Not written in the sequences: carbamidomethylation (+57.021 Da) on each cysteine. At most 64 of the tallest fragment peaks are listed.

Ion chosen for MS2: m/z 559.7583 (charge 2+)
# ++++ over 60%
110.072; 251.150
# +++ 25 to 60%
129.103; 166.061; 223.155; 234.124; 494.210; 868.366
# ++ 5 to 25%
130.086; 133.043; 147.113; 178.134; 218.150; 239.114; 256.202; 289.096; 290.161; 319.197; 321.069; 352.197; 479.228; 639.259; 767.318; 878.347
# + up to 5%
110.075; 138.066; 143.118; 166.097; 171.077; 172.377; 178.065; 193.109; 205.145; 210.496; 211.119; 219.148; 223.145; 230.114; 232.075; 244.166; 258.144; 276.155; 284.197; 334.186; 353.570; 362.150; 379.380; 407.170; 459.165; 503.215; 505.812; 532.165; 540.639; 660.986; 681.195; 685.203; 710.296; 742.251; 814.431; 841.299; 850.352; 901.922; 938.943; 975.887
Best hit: LHTGACCTAK
Match confidence: secure
Modified residues: only the fixed ones
Calculated monoisotopic mass: 1117.5008 Da
Matched intensity: 72%
Backbone bonds with an ion: 9 of 9
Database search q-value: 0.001
Protein match: Sulfide:quinone oxidoreductase, mitochondrial (Sqor, Q9R112)
Location: 32-41
Taxon: Mus musculus
Cleavage: one end was not made by the enzyme
Fragment ions: 251.150 is b2, 110.072 is immonium H, 868.366 is y8, 129.103 is y1-18, 494.210 is y9-18^2, 223.155 is a2, 767.318 is y7, 147.113 is y1, 130.086 is y1-17, 133.043 is immonium C(cam), 239.114 is internal-HT, 639.259 is y5, 218.150 is y2, 479.228 is y4, 289.096 is internal-GAC, 321.069 is internal-CC, 352.197 is b3, 319.197 is y3, 503.215 is y9^2, 850.352 is y8-18, 211.119 is internal-HT-28, 710.296 is y6, 232.075 is internal-AC, 230.114 is internal-TGA, 334.186 is b3-18

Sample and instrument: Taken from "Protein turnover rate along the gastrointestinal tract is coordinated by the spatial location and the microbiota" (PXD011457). Sample from Mus musculus. Experimental condition: fraction: SAX fraction pH 11. The protease used was trypsin. The peptide ions were fragmented by HCD.